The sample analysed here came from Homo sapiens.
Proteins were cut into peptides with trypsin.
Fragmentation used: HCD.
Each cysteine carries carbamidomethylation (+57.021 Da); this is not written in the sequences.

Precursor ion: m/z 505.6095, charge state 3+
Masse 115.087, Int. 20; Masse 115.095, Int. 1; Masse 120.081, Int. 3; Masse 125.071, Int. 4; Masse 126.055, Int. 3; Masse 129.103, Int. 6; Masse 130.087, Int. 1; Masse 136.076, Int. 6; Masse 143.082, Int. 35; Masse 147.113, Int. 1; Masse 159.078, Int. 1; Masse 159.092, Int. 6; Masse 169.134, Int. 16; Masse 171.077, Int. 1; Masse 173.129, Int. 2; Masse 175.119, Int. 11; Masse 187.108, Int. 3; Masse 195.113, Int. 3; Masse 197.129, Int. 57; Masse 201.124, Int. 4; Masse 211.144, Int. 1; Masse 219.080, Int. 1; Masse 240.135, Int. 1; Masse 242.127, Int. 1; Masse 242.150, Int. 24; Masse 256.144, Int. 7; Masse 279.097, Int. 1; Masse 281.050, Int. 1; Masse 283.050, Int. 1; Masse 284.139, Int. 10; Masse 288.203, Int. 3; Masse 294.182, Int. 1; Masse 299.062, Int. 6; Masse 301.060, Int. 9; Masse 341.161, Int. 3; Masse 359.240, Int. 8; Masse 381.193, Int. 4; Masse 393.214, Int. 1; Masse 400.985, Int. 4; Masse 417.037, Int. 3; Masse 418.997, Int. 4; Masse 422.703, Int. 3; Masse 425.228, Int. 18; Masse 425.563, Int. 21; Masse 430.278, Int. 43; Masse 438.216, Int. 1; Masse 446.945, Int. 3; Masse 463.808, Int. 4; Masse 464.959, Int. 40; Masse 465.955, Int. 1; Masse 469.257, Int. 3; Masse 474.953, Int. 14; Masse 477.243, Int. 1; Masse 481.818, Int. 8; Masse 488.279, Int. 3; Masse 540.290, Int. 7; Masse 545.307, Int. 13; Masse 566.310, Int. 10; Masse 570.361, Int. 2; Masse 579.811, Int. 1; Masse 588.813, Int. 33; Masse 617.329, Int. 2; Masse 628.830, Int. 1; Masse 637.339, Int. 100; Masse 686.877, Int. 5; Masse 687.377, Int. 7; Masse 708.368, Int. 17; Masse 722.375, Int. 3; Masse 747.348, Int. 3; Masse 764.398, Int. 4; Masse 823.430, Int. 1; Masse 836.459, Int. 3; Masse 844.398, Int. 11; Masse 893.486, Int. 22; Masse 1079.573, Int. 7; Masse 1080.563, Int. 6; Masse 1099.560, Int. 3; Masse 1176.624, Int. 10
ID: AAVPPWGKYDAALR (confidence 99%)
Chemical formula: C71H107N19O18 | Theoretical neutral mass: 1513.8041 Da | Error: +1.7 ppm | Backbone bonds with an ion: 12 of 13 | Source protein: ATP-binding cassette sub-family C member 11 (ABCC11, Q96J66) | Organism: Homo sapiens | Measured neutral mass: 1513.807 Da | Stretches of unproven order: none
Annotation:
  637.339 y11 2+
  197.129 internal-VP
  430.278 y4
  143.082 b2
  588.813 y10 2+
  242.150 b3
  893.486 y8
  425.563 y11 3+ isotope
  115.087 a2
  425.228 y11 3+
  708.368 y6
  169.134 internal-VP-CO
  545.307 y5
  175.119 y1
  284.139 internal-PW
  566.310 internal-PPWGK
  1176.624 y10
  359.240 y3
  256.144 internal-PW-CO
  540.290 y9 2+
  1079.573 y9
  687.377 y12 2+ isotope
  159.092 immonium W
  136.076 immonium Y
  686.877 y12 2+
  381.193 internal-PPW
  125.071 b2-H2O
  747.348 internal-PWGKYD
  836.459 y7
  288.203 y2
  341.161 internal-PWG
  469.257 internal-PWGK
  195.113 internal-PP
  294.182 internal-VPP
  279.097 internal-YD
  438.216 internal-PPWG
  628.830 y11-NH3 2+
  579.811 y10-H2O 2+